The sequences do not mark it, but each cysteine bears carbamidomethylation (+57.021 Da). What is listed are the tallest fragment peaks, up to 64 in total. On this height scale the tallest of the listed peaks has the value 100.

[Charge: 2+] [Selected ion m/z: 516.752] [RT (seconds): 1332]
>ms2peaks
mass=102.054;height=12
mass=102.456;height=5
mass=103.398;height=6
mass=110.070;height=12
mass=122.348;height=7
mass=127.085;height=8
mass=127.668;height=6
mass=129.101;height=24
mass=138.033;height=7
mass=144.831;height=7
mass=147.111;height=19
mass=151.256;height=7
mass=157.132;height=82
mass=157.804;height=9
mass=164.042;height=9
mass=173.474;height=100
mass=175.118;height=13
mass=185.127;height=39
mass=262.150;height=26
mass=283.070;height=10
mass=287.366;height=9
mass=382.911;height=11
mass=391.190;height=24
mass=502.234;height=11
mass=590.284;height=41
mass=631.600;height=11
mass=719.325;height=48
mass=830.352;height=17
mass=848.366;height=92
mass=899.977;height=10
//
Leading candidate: ALEEAQESR
Assignment confidence: 99%
Other contenders: none in contention
PTMs: none; Intensity explained: 58%; Bond coverage: 6 of 8; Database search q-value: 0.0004; Source protein: Myosin-11-like isoform X1 (ROHU_015601, A0A498NNZ3); Residues: 1367-1375; Measured neutral mass: 1031.489 Da; Stretches of unproven order: A1-L2, A5-Q6
Identified fragments: 848.366: y7, 157.132: a2, 719.325: y6, 590.284: y5, 185.127: b2, 262.150: y2, 391.190: y3, 830.352: y7-H2O, 175.118: y1, 102.054: imm E

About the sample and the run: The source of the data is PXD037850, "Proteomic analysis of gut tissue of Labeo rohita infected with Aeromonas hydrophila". The sample under study is from Labeo rohita. Sample conditions: material: intestine tissue; treatment: vehicle (PBS injection); time: 48 hours post infection. Proteolytic enzyme: trypsin. Fragment spectra were generated by HCD and measured on Orbitrap Fusion.